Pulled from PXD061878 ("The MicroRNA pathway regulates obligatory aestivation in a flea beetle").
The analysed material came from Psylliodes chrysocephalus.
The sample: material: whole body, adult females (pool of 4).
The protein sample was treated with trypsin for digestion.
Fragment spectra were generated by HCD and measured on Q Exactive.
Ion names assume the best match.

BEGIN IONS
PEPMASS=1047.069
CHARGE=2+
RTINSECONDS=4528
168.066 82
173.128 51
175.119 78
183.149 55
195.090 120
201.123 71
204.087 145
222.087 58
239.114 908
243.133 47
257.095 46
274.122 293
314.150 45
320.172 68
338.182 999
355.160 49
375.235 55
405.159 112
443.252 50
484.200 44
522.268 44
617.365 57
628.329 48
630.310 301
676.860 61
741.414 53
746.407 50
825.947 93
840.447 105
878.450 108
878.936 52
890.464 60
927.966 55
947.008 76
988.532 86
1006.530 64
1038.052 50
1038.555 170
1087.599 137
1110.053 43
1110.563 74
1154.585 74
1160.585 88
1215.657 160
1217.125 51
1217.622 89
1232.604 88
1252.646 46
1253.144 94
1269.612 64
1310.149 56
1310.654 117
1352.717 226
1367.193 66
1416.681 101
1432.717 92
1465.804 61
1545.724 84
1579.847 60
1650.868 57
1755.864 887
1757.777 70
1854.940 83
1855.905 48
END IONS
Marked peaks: 173.128 -> a(2), 175.119 -> y(1), 201.123 -> b(2), 375.235 -> y(3), 443.252 -> b(4), 617.365 -> y(5), 628.329 -> b(6), 676.860 -> y(11)++, 741.414 -> b(7), 746.407 -> y(6), 825.947 -> y(14)++, 890.464 -> y(15)++, 947.008 -> y(16)++, 988.532 -> y(8), 1006.530 -> b(9), 1038.052 -> prec-H2O++, 1038.555 -> prec-NH3++, 1087.599 -> y(9), 1215.657 -> y(10), 1217.622 -> b(11)-NH3, 1352.717 -> y(11), 1465.804 -> y(12), 1579.847 -> y(13), 1650.868 -> y(14)
Matches:
- SILEANLHQVEIELESIR | 0.99
Molecular formula: C91H153N25O31 | Matched intensity: 25% | Cleavages seen: 13 of 17 | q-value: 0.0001 | Source protein: Paramyosin (PSYICH_LOCUS13448, A0A9P0GES1) | Protein positions: 255-272 | Species: Psylliodes chrysocephalus | Precursor neutral mass: 2092.123 Da | Order taken from the database: S1-I2, E11-I12, L14-E15, S16-I17